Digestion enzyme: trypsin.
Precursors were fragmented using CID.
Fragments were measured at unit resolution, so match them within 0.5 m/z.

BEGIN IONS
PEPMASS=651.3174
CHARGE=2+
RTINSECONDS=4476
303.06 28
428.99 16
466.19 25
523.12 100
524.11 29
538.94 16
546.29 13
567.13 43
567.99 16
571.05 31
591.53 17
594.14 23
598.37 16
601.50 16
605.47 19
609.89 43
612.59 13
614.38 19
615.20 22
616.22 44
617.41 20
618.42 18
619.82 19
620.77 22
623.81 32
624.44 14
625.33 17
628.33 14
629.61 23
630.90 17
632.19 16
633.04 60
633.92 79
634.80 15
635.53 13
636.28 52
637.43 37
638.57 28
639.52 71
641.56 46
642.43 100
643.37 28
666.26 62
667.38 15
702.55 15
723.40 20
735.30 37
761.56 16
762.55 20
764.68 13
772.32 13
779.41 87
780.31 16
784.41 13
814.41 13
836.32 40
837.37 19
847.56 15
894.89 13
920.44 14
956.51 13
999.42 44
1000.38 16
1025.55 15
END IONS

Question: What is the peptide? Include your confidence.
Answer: (-17.03)-QNVGGQVLGYFH (0.99)

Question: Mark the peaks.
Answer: y2 (303.06) | y3 (466.19) | y4 (523.12) | y4 isotope (524.11) | y10++ (538.94) | b6 (567.13) | b6 isotope (567.99) | y5 (636.28) | precursor-H2O++ (642.43) | b7 (666.26) | b7 isotope (667.38) | y6 (735.30) | b8 (779.41) | b8 isotope (780.31) | b9 (836.32) | b9 isotope (837.37) | y8 (920.44) | b10 (999.42) | b10 isotope (1000.38)

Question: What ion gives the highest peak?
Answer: Peak at m/z 523.12, assigned y4: the last 4 residues (GYFH), charge 1+.